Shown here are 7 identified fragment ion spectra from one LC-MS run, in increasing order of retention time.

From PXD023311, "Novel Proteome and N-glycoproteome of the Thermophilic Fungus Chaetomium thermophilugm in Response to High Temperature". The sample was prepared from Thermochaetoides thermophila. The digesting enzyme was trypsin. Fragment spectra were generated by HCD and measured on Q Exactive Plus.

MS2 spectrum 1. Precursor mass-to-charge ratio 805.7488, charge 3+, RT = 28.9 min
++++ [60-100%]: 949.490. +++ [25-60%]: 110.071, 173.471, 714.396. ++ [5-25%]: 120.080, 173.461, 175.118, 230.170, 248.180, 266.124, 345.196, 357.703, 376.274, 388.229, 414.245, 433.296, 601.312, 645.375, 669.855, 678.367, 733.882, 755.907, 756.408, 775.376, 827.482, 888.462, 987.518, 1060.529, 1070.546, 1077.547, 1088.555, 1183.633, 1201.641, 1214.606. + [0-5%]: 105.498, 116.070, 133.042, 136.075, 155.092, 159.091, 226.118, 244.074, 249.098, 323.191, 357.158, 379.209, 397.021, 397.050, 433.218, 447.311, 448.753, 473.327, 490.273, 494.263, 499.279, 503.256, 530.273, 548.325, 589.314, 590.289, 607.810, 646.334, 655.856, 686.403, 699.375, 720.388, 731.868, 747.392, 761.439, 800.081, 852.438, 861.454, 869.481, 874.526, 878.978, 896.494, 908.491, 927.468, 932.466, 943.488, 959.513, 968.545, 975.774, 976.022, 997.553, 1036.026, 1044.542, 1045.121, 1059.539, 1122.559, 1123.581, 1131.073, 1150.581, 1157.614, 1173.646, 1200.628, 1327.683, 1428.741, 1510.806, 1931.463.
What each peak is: [(110.071, "immonium H"), (120.080, "immonium F"), (133.042, "immonium C(cam)"), (175.118, "y1"), (226.118, "internal QP"), (230.170, "whole tag"), (266.124, "internal HQ"), (345.196, "b1"), (379.209, "internal IHQ"), (433.218, "y3-NH3"), (530.273, "b3"), (601.312, "b4"), (607.810, "y10^2"), (669.855, "b10^2"), (686.403, "a5"), (714.396, "b5"), (733.882, "b11^2"), (800.081, "prec-NH3^3"), (827.482, "b6"), (852.438, "y7"), (861.454, "b14^2"), (932.466, "y8-NH3"), (943.488, "y16^2"), (949.490, "y8"), (959.513, "a7"), (987.518, "b7"), (1036.026, "y18^2"), (1059.539, "y9-H2O"), (1060.529, "y9-NH3"), (1070.546, "b8-H2O"), (1077.547, "y9"), (1088.555, "b8"), (1173.646, "a9"), (1183.633, "b9-H2O"), (1201.641, "b9"), (1214.606, "y10"), (1327.683, "y11"), (1428.741, "y12")]
Rank 1: (tmt)-N(deam)GQAILC(cam)TIHQPSAMLFQR - 0.99
PTMs: a TMT 6/10/11-plex tag on the N-terminus, deamidation on N1 and carbamidomethylation on C7
Calculated mass: 2414.2402 Da
Bonds covered: 13 of 18
Neutral mass: 2414.225 Da

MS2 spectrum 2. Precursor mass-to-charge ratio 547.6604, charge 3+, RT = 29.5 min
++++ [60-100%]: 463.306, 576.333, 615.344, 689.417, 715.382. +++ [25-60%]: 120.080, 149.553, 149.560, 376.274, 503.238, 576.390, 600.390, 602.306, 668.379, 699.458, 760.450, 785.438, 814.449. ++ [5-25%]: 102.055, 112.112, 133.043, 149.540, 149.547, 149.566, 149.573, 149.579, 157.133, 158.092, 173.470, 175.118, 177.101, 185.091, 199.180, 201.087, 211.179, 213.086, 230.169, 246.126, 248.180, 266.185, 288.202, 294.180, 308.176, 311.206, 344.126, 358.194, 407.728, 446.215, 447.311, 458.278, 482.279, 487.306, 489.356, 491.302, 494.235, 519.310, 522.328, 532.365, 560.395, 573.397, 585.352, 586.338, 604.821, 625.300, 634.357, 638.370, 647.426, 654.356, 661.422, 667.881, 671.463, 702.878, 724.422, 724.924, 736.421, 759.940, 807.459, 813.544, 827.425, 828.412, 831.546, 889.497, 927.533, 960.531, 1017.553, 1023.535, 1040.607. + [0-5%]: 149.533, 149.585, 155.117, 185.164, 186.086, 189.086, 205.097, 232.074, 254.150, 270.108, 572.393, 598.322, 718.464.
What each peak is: [(102.055, "immonium E"), (158.092, "y1-NH3"), (175.118, "y1"), (230.169, "whole tag"), (288.202, "y2"), (308.176, "y5^2"), (487.306, "b3"), (572.393, "a4"), (573.397, "a4+i"), (598.322, "y5-NH3"), (600.390, "b4"), (615.344, "y5"), (667.881, "y12-H2O^2"), (668.379, "y12-NH3^2"), (671.463, "a5"), (699.458, "b5"), (827.425, "y7")]
Rank 1: (tmt)-GVTIVLPDPTELR picked at isotope +2 - 0.99
PTMs: a TMT 6/10/11-plex tag on the N-terminus
Calculated mass: 1637.9555 Da
Bonds covered: 7 of 12
Neutral mass: 1639.959 Da (M+2 peak)

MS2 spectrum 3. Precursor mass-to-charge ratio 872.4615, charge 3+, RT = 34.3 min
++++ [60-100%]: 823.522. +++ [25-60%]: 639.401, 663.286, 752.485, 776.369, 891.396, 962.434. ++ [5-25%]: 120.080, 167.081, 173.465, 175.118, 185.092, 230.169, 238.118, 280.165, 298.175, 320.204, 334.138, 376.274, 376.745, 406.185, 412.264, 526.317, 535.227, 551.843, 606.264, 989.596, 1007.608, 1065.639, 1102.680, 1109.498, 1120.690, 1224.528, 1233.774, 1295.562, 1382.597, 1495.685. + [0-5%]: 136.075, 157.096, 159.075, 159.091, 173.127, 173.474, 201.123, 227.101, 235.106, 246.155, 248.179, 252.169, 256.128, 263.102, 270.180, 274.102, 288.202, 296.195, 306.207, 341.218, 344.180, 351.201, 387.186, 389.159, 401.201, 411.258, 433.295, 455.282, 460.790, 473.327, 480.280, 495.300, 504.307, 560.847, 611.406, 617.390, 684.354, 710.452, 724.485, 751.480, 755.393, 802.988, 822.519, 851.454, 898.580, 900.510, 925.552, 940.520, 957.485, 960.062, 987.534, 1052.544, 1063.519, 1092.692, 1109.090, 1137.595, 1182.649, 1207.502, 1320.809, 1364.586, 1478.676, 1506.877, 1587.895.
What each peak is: [(120.080, "immonium F"), (157.096, "internal PS-CO"), (159.075, "internal SA"), (167.081, "internal PS-H2O"), (173.127, "internal SI-CO"), (175.118, "y1"), (185.092, "internal PS"), (201.123, "internal SI"), (230.169, "whole tag"), (235.106, "internal DF-CO"), (238.118, "internal APS-H2O"), (246.155, "y2"), (256.128, "internal APS"), (263.102, "internal DF"), (274.102, "internal SAD"), (280.165, "internal PSI-H2O"), (298.175, "internal PSI"), (334.138, "internal ADF"), (387.186, "internal LSAD"), (389.159, "y3-NH3"), (406.185, "y3"), (411.258, "internal PSIL"), (455.282, "b2"), (526.317, "b3"), (535.227, "y4"), (606.264, "y5"), (611.406, "a4"), (639.401, "b4"), (663.286, "y6"), (724.485, "a5"), (752.485, "b5"), (776.369, "y7"), (823.522, "b6"), (891.396, "y8"), (962.434, "y9"), (989.596, "b8-H2O"), (1007.608, "b8"), (1092.692, "a9"), (1102.680, "b9-H2O"), (1109.498, "y10"), (1120.690, "b9"), (1207.502, "y11-NH3"), (1224.528, "y11"), (1233.774, "b10"), (1295.562, "y12"), (1320.809, "b11"), (1364.586, "y13-H2O"), (1382.597, "y13"), (1495.685, "y14"), (1506.877, "b13")]
Rank 1: (tmt)-PQAIIAPSILSADFADLGAEC(cam)AR - 0.99
PTMs: a TMT 6/10/11-plex tag on the N-terminus and carbamidomethylation on C21
Calculated mass: 2614.3628 Da
Bonds covered: 20 of 22
Neutral mass: 2614.363 Da

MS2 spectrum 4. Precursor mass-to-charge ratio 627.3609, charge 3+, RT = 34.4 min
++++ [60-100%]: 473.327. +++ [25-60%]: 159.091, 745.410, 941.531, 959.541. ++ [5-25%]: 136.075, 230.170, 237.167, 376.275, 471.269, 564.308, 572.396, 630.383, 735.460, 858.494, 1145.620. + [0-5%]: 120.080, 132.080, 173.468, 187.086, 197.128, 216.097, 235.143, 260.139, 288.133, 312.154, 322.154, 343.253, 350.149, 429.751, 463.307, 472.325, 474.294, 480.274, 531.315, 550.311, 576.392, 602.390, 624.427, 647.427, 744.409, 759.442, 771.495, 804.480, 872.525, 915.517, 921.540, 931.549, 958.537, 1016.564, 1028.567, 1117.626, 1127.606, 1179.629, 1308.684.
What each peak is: [(136.075, "immonium Y"), (159.091, "immonium W"), (197.128, "internal VP"), (230.170, "whole tag"), (237.167, "y2^2"), (260.139, "internal TW-CO"), (288.133, "internal TW"), (322.154, "internal WY-CO"), (343.253, "b1"), (350.149, "internal WY"), (376.275, "y1"), (473.327, "y2"), (474.294, "b2"), (531.315, "b3"), (572.396, "y3"), (602.390, "a4"), (630.383, "b4"), (735.460, "y4"), (745.410, "b5"), (858.494, "b6"), (921.540, "y5"), (931.549, "a7"), (941.531, "b7-H2O"), (959.541, "b7"), (1117.626, "a8"), (1127.606, "b8-H2O"), (1145.620, "b8"), (1308.684, "b9")]
Rank 1: (tmt)-LMGVDLTWYVPK(tmt) - 0.99
PTMs: a TMT 6/10/11-plex tag on the N-terminus and a TMT 6/10/11-plex tag on K12
Calculated mass: 1879.0683 Da
Bonds covered: 11 of 11
Neutral mass: 1879.061 Da

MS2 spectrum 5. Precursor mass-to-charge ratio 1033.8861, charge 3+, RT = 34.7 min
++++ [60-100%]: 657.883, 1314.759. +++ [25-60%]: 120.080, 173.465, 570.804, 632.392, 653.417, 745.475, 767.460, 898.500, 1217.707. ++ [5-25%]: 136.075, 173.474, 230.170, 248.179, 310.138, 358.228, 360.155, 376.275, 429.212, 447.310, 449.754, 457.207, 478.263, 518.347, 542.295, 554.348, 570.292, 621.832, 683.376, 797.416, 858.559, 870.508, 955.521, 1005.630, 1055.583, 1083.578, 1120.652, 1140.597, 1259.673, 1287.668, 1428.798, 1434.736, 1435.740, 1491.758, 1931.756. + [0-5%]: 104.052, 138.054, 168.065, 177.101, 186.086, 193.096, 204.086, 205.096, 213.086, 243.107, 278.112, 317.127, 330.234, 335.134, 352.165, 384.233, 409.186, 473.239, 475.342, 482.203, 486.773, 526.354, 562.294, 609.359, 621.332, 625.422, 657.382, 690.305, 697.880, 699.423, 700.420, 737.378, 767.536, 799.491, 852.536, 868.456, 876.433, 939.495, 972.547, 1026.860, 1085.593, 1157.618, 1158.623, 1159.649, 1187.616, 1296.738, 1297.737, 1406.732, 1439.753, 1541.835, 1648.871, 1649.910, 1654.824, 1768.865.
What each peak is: [(104.052, "immonium M"), (120.080, "immonium F"), (136.075, "immonium Y"), (177.101, "internal GF-CO"), (186.086, "internal GQ"), (205.096, "internal GF"), (213.086, "internal PD"), (230.170, "whole tag"), (243.107, "internal GQG"), (278.112, "internal YN"), (317.127, "internal MGQ"), (330.234, "a1"), (335.134, "internal GYN"), (352.165, "internal GFF"), (358.228, "b1"), (360.155, "internal PDF"), (376.275, "y1"), (409.186, "internal GFFG"), (447.310, "y2"), (473.239, "internal PDFI"), (482.203, "internal FGYN"), (518.347, "y3"), (526.354, "a3"), (554.348, "b3"), (609.359, "y9^2"), (625.422, "a4"), (632.392, "y4"), (653.417, "b4"), (745.475, "y5"), (767.460, "b5"), (858.559, "y6"), (870.508, "a6"), (898.500, "b6"), (955.521, "b7"), (1005.630, "y7"), (1055.583, "a8"), (1083.578, "b8"), (1120.652, "y8"), (1140.597, "b9"), (1217.707, "y9"), (1259.673, "a10"), (1287.668, "b10"), (1406.732, "a11"), (1434.736, "b11"), (1435.740, "b11+i"), (1491.758, "b12"), (1654.824, "b13"), (1768.865, "b14")]
Rank 1: (tmt)-QPVVNMGQGFFGYNP(ox)PDFILNAAK(tmt) picked at isotope +1 - 0.90
PTMs: a TMT 6/10/11-plex tag on the N-terminus, oxidation on P15 and a TMT 6/10/11-plex tag on K24
Calculated mass: 3097.6101 Da
Bonds covered: 22 of 23
Neutral mass: 3098.636 Da (M+1 peak)

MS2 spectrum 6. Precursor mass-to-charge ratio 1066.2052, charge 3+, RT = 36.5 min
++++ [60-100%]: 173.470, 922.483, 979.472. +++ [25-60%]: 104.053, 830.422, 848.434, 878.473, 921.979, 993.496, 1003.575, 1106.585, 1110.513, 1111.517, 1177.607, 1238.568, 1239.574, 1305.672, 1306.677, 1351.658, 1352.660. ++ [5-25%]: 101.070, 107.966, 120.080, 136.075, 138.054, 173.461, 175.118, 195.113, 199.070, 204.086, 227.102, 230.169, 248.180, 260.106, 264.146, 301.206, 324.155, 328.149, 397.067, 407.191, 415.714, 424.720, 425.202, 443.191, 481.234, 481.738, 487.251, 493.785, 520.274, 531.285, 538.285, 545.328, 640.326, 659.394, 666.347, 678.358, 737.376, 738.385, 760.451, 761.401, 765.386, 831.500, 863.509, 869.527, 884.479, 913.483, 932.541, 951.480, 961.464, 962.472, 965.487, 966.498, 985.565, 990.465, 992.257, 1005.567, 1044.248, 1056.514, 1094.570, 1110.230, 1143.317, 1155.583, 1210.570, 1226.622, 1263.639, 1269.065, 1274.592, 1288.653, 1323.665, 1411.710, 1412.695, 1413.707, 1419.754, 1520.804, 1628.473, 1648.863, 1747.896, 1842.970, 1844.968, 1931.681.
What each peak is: [(101.070, "immonium Q"), (104.053, "immonium M"), (120.080, "immonium F"), (175.118, "y1"), (230.169, "whole tag"), (301.206, "b1"), (324.155, "internal PPE"), (328.149, "internal PET"), (425.202, "internal PPET"), (531.285, "y4"), (538.285, "internal PPETI"), (545.328, "b3"), (640.326, "internal PETIQA"), (666.347, "internal PPETIQ"), (678.358, "y5"), (761.401, "b5"), (765.386, "y6"), (830.422, "b6-H2O"), (848.434, "b6"), (878.473, "y7"), (921.979, "y16^2"), (922.483, "y16^2+i"), (951.480, "a7"), (961.464, "b7-H2O"), (962.472, "b7-H2O+i"), (979.472, "b7"), (993.496, "y8"), (1106.585, "y9"), (1110.513, "b8"), (1111.517, "b8+i"), (1177.607, "y10"), (1210.570, "a9"), (1238.568, "b9"), (1239.574, "b9+i"), (1288.653, "y11-NH3"), (1305.672, "y11"), (1306.677, "y11+i"), (1323.665, "a10"), (1351.658, "b10"), (1352.660, "b10+i"), (1648.863, "y14"), (1842.970, "y16")]
Rank 1: (tmt)-APFSESMMQLPPETIQAIDISFENIR picked at isotope +3 - 0.85; alternatively (tmt)-APFSESMMQLPPETIQ(deam)AIDISFENIR picked at isotope +2 - 0.10
The extra dalton could be deamidation or an isotope peak.
PTMs: a TMT 6/10/11-plex tag on the N-terminus
Calculated mass: 3192.6038 Da
Bonds covered: 18 of 25
Neutral mass: 3195.594 Da (M+3 peak)

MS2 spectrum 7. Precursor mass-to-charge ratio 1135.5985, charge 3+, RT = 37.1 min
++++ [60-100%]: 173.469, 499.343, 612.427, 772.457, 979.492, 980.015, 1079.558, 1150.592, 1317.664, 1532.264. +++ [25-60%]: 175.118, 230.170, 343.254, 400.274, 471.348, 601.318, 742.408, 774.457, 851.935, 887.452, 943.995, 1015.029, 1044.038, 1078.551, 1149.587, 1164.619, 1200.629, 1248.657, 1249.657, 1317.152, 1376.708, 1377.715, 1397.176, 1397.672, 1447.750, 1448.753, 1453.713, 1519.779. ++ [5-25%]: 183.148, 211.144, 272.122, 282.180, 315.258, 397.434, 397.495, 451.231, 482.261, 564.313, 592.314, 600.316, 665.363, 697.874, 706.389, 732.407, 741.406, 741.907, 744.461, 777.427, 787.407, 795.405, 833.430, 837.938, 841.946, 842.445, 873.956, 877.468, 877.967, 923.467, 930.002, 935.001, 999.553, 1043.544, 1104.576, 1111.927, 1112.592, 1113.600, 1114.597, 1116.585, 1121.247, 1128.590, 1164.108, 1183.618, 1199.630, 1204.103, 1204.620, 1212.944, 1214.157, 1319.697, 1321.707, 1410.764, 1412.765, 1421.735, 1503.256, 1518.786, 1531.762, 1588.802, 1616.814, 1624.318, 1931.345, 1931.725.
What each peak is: [(175.118, "y1"), (230.170, "whole tag"), (282.180, "internal PLA"), (315.258, "a1"), (343.254, "b1"), (400.274, "b2"), (451.231, "y3"), (471.348, "a3"), (499.343, "b3"), (564.313, "y4"), (612.427, "b4"), (665.363, "y5"), (744.461, "a5"), (772.457, "b5"), (1078.551, "y9"), (1112.592, "b8"), (1113.600, "b8+i"), (1114.597, "b8+2i"), (1149.587, "y10"), (1150.592, "y10+i"), (1199.630, "b9"), (1204.103, "y24^2"), (1248.657, "y11"), (1249.657, "y11+i"), (1317.152, "y26^2"), (1317.664, "y26^2+i"), (1319.697, "y12"), (1376.708, "y13"), (1377.715, "y13+i"), (1397.176, "y27^2"), (1397.672, "y27^2+i"), (1447.750, "y14"), (1448.753, "y14+i"), (1453.713, "y28^2"), (1503.256, "y29^2"), (1518.786, "y15"), (1519.779, "y15+i"), (1531.762, "y30^2"), (1532.264, "y30^2+i")]
Rank 1: (tmt)-IGVIC(cam)PENSPLAAEALAAGAVAVGQETLFER + a sodium ion in place of a proton (+21.982 Da) (site open) - 0.90
Neutral mass: 3403.774 Da